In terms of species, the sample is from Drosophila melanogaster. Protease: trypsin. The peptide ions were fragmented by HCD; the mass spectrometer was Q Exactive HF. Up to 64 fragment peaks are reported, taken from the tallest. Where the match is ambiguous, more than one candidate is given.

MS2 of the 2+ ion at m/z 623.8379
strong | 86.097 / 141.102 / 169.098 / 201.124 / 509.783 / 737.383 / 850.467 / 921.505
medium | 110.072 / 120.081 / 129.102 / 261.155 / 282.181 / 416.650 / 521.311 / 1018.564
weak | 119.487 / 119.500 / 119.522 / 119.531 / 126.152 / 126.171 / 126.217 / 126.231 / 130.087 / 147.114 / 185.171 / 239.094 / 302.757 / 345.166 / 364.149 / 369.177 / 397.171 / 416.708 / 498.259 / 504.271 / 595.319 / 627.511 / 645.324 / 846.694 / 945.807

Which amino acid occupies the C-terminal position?
Lysine, written K.

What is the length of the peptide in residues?
Number of residues: 11.

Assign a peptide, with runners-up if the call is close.
- DLPAITDFINK, 99%

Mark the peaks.
y1 at 147.114, y2 at 261.155, y4 at 521.311, y6 at 737.383, y7 at 850.467, y8 at 921.505, y9 at 1018.564, y9++ at 509.783, y1-H2O at 129.102, y1-NH3 at 130.087, a2 at 201.124, int PA-CO at 141.102, int PA at 169.098, int LPA at 282.181, int TDF at 364.149, int PAITD at 498.259, int PAITDF at 645.324, Imm-L/I at 86.097, Imm-F at 120.081